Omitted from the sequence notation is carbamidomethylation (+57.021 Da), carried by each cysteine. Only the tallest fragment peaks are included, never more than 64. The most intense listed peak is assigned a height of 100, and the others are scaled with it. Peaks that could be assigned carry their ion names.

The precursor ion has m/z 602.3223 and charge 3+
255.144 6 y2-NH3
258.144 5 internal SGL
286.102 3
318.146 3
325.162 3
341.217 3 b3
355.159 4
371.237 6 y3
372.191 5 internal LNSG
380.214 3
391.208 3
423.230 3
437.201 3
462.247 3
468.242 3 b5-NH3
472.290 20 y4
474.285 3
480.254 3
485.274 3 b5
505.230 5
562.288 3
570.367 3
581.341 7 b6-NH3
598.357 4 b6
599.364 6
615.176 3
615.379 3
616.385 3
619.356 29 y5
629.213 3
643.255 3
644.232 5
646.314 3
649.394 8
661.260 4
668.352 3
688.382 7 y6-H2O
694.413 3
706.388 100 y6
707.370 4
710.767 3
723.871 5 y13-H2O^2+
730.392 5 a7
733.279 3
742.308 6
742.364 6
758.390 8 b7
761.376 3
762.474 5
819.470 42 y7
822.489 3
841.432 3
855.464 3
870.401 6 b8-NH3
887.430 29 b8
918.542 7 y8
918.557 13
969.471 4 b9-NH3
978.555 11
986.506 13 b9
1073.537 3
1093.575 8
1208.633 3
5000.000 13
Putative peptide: LLNSGLCEVISFTVPR
Confidence: probable
PTMs: only the fixed ones | Theoretical neutral mass: 1803.9553 Da | Precursor error: -5.7 ppm | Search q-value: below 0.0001 | Order not fixed by the main ion series: L1-N3, S4-G5, V14-R16

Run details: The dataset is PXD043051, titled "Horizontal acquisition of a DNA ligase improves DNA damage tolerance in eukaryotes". Origin (species): Adineta vaga. Sample details: material: whole animal soluble protein extract. enzyme=trypsin. What were the spectra measured on? timsTOF Pro.